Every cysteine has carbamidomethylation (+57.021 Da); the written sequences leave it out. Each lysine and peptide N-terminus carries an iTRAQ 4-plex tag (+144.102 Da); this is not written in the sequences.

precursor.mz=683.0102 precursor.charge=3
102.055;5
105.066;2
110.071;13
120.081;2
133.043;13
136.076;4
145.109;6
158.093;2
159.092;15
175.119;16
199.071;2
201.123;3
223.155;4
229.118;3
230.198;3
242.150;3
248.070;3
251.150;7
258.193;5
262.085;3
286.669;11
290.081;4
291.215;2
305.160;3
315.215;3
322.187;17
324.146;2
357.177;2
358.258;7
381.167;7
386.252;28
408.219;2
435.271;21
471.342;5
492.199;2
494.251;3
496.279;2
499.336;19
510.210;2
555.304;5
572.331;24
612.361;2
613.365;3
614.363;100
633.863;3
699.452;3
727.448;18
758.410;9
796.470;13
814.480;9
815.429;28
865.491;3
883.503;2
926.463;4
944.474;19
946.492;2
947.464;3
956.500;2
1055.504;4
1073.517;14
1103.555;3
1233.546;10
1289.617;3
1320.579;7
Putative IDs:
#1 LGALDLSCEEGWHLFR, 0.99
Molecular formula: C89[13C]3H139N24[15N]O26S | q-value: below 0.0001 | Protein: Spermidine/spermine N(1)-acetyltransferase-like protein 1 (Satl1, Q9D5N8) | Location: 716-731 | Neutral mass: 2046.009 Da
Peak identities:
mz,ion
614.363,b5
815.429,y6
386.252,b3
572.331,y4
435.271,y3
499.336,b4
944.474,y7
727.448,b6
322.187,y2
175.119,y1
159.092,W immonium
1073.517,y8
110.071,H immonium
796.470,b7-18
133.043,C(cam) immonium
286.669,y4^2
1233.546,y9
814.480,b7
758.410,y5
1320.579,y10
251.150,int HL
358.258,a3
381.167,int GWH
145.109,intact tag
102.055,E immonium
471.342,a4
258.193,b1
555.304,y4-17
290.081,int CE
1055.504,y8-18
223.155,int HL-28
926.463,y7-18
201.123,int LS
248.070,int SC
229.118,int LD
262.085,int CE-28
305.160,y2-17
699.452,a6
315.215,b2
242.150,int GAL
1289.617,b11
230.198,a1
494.251,int GWHL
1103.555,b9
324.146,int WH
510.210,int EGWH
408.219,y6^2
158.093,y1-17
956.500,b8-18
357.177,int GALD
120.081,F immonium

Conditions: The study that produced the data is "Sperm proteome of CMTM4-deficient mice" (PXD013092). Taxonomy: Mus musculus. Sample conditions: material: sperm; itraq mix: Cmtm4 knockout and wild type. Digestion of the proteins employed trypsin. Analysis was carried out on Q Exactive.